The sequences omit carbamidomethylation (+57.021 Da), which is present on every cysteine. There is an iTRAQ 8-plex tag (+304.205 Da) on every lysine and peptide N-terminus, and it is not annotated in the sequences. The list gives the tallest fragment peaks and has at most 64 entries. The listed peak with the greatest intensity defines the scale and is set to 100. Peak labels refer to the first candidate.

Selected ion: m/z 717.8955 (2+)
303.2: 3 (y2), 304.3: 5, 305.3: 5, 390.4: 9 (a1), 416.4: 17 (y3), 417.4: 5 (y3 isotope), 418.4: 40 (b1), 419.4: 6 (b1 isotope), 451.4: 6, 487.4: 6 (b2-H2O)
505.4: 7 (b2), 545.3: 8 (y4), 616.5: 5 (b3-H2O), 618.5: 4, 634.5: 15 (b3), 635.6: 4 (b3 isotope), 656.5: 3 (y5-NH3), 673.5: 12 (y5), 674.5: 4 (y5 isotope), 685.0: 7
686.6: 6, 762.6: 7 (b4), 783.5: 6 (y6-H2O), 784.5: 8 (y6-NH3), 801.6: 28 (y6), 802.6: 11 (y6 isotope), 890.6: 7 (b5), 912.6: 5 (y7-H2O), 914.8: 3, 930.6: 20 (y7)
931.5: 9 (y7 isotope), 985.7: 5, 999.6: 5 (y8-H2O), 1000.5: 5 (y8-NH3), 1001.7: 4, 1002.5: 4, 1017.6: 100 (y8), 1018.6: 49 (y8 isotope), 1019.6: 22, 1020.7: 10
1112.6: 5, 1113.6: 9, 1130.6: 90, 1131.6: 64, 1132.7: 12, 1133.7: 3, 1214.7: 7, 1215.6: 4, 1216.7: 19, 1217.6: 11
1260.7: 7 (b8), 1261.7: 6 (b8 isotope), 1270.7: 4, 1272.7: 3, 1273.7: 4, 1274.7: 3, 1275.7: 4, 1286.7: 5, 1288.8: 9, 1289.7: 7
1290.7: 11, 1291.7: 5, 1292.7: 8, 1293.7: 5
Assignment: LSEQQELQR (confident)
Modified residues: only the fixed ones | Chemical formula: C53[13C]7H103N18[15N]O21 | Cleavages seen: 8 of 8 | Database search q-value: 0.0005

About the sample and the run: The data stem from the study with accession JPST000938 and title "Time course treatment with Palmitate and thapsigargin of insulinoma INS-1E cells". The biological source of the sample is Rattus rattus. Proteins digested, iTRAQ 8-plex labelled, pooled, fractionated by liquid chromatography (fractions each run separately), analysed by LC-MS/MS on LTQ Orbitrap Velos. Experimental condition: material: INS-1E insulinoma cells; strain: INS-1E. Digestion enzyme: trypsin. The instrument was LTQ Orbitrap Velos, and the fragmentation method was CID. Expect fragment mass errors of up to 0.5 m/z.